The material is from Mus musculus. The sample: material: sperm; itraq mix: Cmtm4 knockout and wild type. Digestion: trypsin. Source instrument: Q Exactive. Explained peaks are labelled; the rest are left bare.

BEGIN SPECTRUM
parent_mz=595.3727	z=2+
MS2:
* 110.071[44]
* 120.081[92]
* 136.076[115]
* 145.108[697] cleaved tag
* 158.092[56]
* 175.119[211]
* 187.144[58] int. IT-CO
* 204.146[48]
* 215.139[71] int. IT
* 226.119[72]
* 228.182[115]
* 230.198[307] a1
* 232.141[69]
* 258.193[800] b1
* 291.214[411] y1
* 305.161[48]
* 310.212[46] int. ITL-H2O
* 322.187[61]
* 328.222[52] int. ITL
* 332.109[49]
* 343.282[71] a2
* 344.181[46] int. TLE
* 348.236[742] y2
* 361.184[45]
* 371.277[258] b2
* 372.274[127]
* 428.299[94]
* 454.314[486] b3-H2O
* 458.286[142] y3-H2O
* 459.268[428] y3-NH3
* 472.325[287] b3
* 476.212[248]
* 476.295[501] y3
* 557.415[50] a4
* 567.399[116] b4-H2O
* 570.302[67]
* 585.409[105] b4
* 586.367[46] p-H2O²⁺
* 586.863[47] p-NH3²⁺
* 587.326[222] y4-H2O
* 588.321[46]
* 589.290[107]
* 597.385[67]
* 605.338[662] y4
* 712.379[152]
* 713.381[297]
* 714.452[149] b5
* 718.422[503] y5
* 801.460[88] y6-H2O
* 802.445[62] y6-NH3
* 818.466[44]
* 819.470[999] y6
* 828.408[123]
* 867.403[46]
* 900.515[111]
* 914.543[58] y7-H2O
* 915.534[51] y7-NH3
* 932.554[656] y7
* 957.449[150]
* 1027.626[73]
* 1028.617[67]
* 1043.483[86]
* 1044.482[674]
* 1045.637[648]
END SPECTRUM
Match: [iTRAQ4plex]-LITLEQGK[iTRAQ4plex] (0.99)
Elemental formula: C48[13C]6H96N12[15N]2O15 | Calculated mass: 1188.7322 Da | Precursor error: -1.1 ppm | Observed mass: 1188.731 Da | Residues whose order the peaks leave open: none